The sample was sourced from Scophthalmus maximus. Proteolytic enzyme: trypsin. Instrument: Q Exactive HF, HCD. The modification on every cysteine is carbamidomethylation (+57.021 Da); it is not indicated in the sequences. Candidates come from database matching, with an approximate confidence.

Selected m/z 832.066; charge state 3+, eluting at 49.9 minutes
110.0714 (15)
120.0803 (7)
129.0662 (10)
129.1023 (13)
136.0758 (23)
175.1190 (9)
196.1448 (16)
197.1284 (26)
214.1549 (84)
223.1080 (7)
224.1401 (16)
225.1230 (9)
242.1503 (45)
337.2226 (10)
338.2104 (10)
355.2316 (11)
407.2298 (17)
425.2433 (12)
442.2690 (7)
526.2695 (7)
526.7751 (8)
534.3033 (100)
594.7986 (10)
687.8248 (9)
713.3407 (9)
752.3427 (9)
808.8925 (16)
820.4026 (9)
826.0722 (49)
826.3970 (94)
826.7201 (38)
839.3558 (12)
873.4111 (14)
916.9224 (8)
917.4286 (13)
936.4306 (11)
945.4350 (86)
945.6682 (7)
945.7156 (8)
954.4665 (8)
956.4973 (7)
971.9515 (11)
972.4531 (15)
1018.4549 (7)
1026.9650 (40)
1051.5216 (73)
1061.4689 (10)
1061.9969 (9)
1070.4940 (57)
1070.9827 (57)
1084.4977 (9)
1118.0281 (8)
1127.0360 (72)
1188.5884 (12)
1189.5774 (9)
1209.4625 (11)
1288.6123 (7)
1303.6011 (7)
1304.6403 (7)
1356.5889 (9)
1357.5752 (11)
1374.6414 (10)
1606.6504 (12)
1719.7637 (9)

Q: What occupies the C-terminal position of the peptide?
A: That is arginine (R).

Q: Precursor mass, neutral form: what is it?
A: M = (m/z − 1.00728) × 3 = 2493.176 Da.

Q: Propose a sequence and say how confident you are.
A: QILSYGSELEADHPGFTDPVYR
Reliability: 0.99

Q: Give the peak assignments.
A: 110.0714 immonium H | 120.0803 immonium F | 136.0758 immonium Y | 175.1190 y1 | 197.1284 int(PV) | 214.1549 a2 | 224.1401 b2-H2O | 225.1230 b2-NH3 | 242.1503 b2 | 337.2226 b3-H2O | 338.2104 b3-NH3 | 355.2316 b3 | 425.2433 b4-NH3 | 442.2690 b4 | 526.2695 y9 2+ | 526.7751 y9 2+ isotope | 534.3033 y4 | 594.7986 y10 2+ | 687.8248 y12 2+ | 713.3407 b13-H2O 2+ | 752.3427 y13 2+ | 808.8925 y14 2+ | 826.0722 prec-H2O 3+ | 826.3970 prec-NH3 3+ | 873.4111 y15 2+ | 916.9224 y16 2+ | 917.4286 y16 2+ isotope | 936.4306 y17-H2O 2+ | 945.4350 y17 2+ | 954.4665 y8 | 971.9515 b18-H2O 2+ | 972.4531 b18-NH3 2+ | 1018.4549 y18-NH3 2+ | 1026.9650 y18 2+ | 1051.5216 y9 | 1061.4689 y19-H2O 2+ | 1070.4940 y19 2+ | 1118.0281 y20-H2O 2+ | 1127.0360 y20 2+ | 1188.5884 y10 | 1288.6123 b12-H2O | 1303.6011 y11 | 1374.6414 y12

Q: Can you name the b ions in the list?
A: b2, b3 and b4.

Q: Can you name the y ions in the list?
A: y1, y4, y8, y9, y10, y11, y12, y13, y14, y15, y16, y17, y18, y19 and y20.